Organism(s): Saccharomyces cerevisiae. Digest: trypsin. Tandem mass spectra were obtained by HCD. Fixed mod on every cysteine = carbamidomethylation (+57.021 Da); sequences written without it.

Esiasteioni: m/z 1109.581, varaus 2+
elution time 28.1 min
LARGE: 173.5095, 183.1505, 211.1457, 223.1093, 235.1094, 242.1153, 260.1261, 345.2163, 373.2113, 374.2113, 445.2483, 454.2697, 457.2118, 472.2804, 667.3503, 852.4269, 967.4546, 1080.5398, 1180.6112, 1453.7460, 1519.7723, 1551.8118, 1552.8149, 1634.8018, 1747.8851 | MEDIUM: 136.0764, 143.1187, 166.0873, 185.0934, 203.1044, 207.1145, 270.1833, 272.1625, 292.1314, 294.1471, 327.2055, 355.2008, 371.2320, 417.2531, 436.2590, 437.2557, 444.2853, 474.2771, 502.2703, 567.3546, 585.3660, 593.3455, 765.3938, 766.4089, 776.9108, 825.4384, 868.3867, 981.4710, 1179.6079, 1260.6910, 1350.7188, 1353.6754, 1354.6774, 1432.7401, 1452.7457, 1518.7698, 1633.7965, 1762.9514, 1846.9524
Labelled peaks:
y1: 166.0873
y2: 223.1093
y3: 294.1471
y4: 457.2118
y6: 667.3503
y15: 1518.7698
y16: 1633.7965
b2: 203.1044
b3: 260.1261
b4: 373.2113
b5: 472.2804
b6: 585.3660
b14: 1353.6754
b15: 1452.7457
b16: 1551.8118
b2-H2O: 185.0934
b3-H2O: 242.1153
b4-H2O: 355.2008
b5-H2O: 454.2697
b6-H2O: 567.3546
a4: 345.2163
a5: 444.2853
internal GIV: 270.1833
internal TGI: 272.1625
internal YAG: 292.1314
internal TGIV: 371.2320
internal PIY: 374.2113
internal VTHV: 437.2557
internal PIYA: 445.2483
internal PIYAG: 502.2703
imm Y: 136.0764
b14 isotope: 1354.6774
b15 isotope: 1453.7460
Ranking:
* TTGIVLDSGDGVTHVVPIYAGF - near certain
Cleavages seen: 13 of 21
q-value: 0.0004
Protein match: Actin (ACT1, P60010)
Location: 148-169
Precursor neutral mass: 2217.147 Da
Residues whose order the peaks leave open: S8-H14, P17-I18